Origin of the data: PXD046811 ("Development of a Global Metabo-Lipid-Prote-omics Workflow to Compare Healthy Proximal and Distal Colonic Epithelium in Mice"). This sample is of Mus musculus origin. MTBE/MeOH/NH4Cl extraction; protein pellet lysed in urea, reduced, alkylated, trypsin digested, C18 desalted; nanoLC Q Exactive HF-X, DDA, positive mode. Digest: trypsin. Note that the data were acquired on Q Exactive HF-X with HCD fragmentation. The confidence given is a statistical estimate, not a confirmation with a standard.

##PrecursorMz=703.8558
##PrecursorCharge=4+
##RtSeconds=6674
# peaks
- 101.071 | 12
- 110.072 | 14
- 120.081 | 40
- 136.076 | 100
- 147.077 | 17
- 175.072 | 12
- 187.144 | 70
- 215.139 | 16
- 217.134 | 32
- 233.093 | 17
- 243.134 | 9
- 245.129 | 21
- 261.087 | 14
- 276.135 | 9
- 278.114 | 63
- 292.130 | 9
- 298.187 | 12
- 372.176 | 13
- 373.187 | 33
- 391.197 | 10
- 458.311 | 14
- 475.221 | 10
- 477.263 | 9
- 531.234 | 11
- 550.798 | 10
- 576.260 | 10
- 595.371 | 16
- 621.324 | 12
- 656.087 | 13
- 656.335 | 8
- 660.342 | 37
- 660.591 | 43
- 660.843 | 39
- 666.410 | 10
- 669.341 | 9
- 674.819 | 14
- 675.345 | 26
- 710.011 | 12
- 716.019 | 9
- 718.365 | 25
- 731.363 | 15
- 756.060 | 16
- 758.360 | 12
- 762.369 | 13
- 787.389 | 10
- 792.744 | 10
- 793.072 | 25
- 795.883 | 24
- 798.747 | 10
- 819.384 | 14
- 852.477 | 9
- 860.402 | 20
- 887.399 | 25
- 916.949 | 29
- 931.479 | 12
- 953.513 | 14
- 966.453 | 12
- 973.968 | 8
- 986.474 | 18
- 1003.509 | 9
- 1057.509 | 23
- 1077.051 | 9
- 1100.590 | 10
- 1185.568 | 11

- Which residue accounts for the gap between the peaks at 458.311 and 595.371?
  The gap amounts to 137.060; the matching residue is histidine (H) at residue mass 137.059.

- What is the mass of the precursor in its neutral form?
  Neutral mass = 4 × (m/z − 1.00728) = 2811.394 Da.

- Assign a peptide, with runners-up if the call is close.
  SSPFQLFGSPHGEDLLFTDAAHGLLR
Conf.: secure, 99%
Runners-up: none found

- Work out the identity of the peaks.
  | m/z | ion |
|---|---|
| 101.07 | immonium Q |
| 110.07 | immonium H |
| 120.08 | immonium F |
| 147.08 | a2 |
| 175.07 | b2 |
| 292.13 | internal FGS |
| 298.19 | y5++ |
| 373.19 | internal PFQ |
| 458.31 | y4 |
| 477.26 | y9++ |
| 550.80 | y10++ |
| 595.37 | y5 |
| 621.32 | y17+++ |
| 660.34 | b6 |
| 666.41 | y6 |
| 669.34 | y19+++ |
| 718.37 | y20+++ |
| 756.06 | y21+++ |
| 798.75 | y22+++ |
| 852.48 | y8 |
| 931.48 | y17++ |
| 953.51 | y9 |
| 1003.51 | y19++ |
| 1077.05 | y20++ |
| 1100.59 | y10 |
| 1185.57 | b11 |
Likely also present: YNLEELYQAVENLC[Carbamidomethyl]SHK/3 at m/z 704.01, with b2 278.11, b3 391.20, y4 531.23, y6 758.36, b6 762.37, y8 986.47, y9 1057.51